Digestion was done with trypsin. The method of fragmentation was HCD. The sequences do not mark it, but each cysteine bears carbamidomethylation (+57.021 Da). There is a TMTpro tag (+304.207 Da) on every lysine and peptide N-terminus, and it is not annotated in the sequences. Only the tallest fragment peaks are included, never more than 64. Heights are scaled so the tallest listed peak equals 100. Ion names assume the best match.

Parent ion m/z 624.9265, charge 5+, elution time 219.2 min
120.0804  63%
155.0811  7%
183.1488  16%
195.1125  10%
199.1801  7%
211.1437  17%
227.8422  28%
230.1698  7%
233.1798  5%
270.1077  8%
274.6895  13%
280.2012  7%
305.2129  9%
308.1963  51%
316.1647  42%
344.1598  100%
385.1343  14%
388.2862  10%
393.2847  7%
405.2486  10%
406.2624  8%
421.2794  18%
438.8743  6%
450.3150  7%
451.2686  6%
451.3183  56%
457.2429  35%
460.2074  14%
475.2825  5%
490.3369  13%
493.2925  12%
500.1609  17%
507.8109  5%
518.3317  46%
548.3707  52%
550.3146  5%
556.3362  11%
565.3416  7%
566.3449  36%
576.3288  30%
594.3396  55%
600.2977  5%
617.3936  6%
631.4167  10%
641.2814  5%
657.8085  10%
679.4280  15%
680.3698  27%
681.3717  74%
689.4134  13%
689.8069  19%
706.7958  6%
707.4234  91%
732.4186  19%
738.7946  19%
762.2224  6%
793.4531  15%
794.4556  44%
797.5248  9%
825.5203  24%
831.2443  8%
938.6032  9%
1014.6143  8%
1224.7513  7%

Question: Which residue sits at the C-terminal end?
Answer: Lysine [K].

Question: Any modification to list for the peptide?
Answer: Yes, the peptide bears oxidation on M19 and phosphorylation on S21.

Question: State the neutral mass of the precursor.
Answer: 3119.596 Da, the result of (m/z minus 1.00728) times 5.

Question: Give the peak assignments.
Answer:
m/z 451.3183: y1 +K
m/z 548.3707: y2 +P
m/z 274.6895: y2^2+
m/z 738.7946: y10^2+
m/z 406.2624: b1 +T
m/z 493.2925: b2 +S
m/z 594.3396: b3 +T
m/z 707.4234: b4 +L
m/z 1014.6143: b7 +PPL
m/z 1224.7513: b9 +PL
m/z 617.3936: y3-98
m/z 732.4186: y4-98
m/z 641.2814: y9-98^2+
m/z 689.8069: y10-98^2+
m/z 706.7958: y10-64^2+
m/z 475.2825: b2-18
m/z 576.3288: b3-18
m/z 689.4134: b4-18
m/z 566.3449: a3
m/z 679.4280: a4
m/z 270.1077: PGD internal
m/z 308.1963: LPP internal
m/z 385.1343: PGDD internal
m/z 405.2486: PPLP internal
m/z 421.2794: LPPL internal
m/z 500.1609: PGDDD internal
m/z 518.3317: PPLPL internal
m/z 631.4167: PLPPLL internal
m/z 305.2129: whole tag

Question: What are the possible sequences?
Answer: TSTLPPLPLPPLLPGDDDM[+15.9949]DS[+79.9663]PK
Reliability: 99%

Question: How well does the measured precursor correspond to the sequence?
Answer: Taking 624.9272 as the calculated m/z, the error equals -1.2 ppm.

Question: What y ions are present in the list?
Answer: y1, y2 and y10.

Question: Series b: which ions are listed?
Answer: b1, b2, b3, b4, b7 and b9.

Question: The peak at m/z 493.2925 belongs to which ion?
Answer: The peak at m/z 493.2925 belongs to b2, i.e. the first 2 residues (TS), charge 1+.